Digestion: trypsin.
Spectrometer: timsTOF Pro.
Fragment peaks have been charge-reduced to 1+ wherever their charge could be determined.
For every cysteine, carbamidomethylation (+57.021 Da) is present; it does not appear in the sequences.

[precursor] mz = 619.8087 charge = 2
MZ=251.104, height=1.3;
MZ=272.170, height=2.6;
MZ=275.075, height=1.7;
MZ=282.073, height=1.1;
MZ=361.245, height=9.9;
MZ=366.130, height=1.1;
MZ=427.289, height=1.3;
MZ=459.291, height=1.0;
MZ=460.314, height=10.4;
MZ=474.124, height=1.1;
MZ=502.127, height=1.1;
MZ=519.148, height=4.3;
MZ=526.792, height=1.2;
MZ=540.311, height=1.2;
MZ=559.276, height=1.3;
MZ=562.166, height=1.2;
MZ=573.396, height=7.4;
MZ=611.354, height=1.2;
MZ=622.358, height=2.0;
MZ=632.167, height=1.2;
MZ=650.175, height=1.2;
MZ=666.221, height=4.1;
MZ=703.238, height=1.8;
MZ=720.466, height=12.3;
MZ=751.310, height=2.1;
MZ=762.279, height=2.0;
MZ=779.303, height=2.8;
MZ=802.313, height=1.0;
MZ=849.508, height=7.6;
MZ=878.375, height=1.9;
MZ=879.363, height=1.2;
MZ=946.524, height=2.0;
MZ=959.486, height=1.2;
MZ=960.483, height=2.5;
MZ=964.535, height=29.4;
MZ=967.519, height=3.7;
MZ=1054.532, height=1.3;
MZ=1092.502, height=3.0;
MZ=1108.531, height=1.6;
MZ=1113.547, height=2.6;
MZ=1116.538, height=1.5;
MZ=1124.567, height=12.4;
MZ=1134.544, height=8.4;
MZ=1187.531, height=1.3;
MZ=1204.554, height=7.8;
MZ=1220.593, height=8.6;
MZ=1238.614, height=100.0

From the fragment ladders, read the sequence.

With m/z 619.8087 and charge 2+, the precursor has a neutral mass of 1237.603 Da.

The y ladder begins at 19.018 (water plus a proton) and is read from the C-terminus:
y 361.245: +342.227 = a gap that this step does not resolve
y 460.314: +99.069 = V
y 573.396: +113.082 = L/I
y 720.466: +147.070 = F
y 849.508: +129.042 = E
y 964.535: +115.027 = D
y 1124.567: +160.032 = C(+57.02)
Beyond the last y ion, up to the whole peptide (MH+): 114.04 = N

b series, read from the N-terminus, beginning at a proton (1.007):
b 519.148: +518.141 = a gap that this step does not resolve
b 666.221: +147.073 = F
b 779.303: +113.082 = L/I
b 878.375: +99.072 = V
b 1092.502: +214.127 = tentatively L/I + T, order unknown
Step from the final b ion to the whole peptide (MH+ - H2O): 128.10 = K

These singly charged ions give only part of the sequence: NCDEFLV[214.127]K. Read L as L or I.

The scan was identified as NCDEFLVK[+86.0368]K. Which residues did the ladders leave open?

- K[+86.0368]: calculated 214.132, observed 214.127
The peptide's calculated mass is 1237.601 Da.

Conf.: 90%
Fragment matches: y2 361.245, LVK[+86.0368] internal 427.289, y3 460.314, b4-NH3 502.127, b4 519.148, y4 573.396, b5 666.221, y5 720.466, a6 751.310, b6-NH3 762.279, b6 779.303, y6 849.508, b7 878.375, y7-H2O 946.524, y7 964.535, b8 1092.502, y8 1124.567, p 1238.614